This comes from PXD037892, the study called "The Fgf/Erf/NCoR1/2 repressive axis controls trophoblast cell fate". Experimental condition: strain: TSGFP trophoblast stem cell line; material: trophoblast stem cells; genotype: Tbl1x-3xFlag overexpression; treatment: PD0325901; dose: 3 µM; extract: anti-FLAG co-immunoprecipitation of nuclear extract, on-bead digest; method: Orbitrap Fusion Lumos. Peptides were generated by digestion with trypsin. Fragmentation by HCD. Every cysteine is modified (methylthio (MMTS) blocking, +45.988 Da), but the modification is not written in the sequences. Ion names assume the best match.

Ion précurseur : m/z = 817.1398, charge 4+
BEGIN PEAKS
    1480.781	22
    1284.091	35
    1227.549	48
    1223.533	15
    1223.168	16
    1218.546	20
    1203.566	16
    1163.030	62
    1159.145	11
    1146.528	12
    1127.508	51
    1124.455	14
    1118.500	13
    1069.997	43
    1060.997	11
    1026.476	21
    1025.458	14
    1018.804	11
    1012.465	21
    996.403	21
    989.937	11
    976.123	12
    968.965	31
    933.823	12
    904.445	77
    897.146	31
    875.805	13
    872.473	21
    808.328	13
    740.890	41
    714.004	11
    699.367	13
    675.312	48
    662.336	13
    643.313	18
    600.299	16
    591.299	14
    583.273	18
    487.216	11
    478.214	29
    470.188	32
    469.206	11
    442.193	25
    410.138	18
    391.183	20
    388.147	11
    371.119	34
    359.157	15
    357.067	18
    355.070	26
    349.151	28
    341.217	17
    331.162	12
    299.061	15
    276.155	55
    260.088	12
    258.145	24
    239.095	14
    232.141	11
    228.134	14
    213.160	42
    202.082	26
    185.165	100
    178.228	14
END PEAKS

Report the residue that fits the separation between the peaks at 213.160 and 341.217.
The interval measures 128.057 and matches glutamine (Q), residue mass 128.059.

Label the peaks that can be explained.
y2 +EK at 276.16; y3 +N[Deamidated] at 391.18; y4 +S at 478.21; y5 +I at 591.30; y6 +A at 662.34; y8 +PL at 872.47; y13 at 1480.78; y13^2+ at 740.89; y16^2+ +PDD at 904.45; y17^2+ +E at 968.97; y18^2+ +D at 1026.48; y19^2+ +S at 1070.00; y20^2+ +D at 1127.51; y21^2+ +A at 1163.03; y22^2+ +E at 1227.55; y23^2+ +L at 1284.09; b2 +IV at 213.16; b3 +Q at 341.22; b6 +GSD at 600.30; b7 +V at 699.37; y2-H2O at 258.15; y19-H2O^2+ at 1061.00; y20-H2O^2+ at 1118.50; y22-H2O^2+ at 1218.55; b6-NH3 at 583.27; a2 at 185.17; int. VQ at 228.13; int. GSD at 260.09; int. GSDV at 359.16; int. QGSD at 388.15

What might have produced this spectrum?
IVQGSDVLEADSDEPDDHRVSEPLAISN[Deamidated]EK, 99%

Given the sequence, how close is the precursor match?
The mass error is +0.9 ppm, as the calculated m/z is 817.1390.

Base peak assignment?
m/z 185.165, ion a2, the first 2 residues (IV), charge 1+, minus CO.

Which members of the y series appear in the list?
y2, y3, y4, y5, y6, y8, y13, y16, y17, y18, y19, y20, y21, y22 and y23.

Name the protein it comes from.
Probable helicase senataxin (Setx, A2AKX3), residues 1365 to 1394.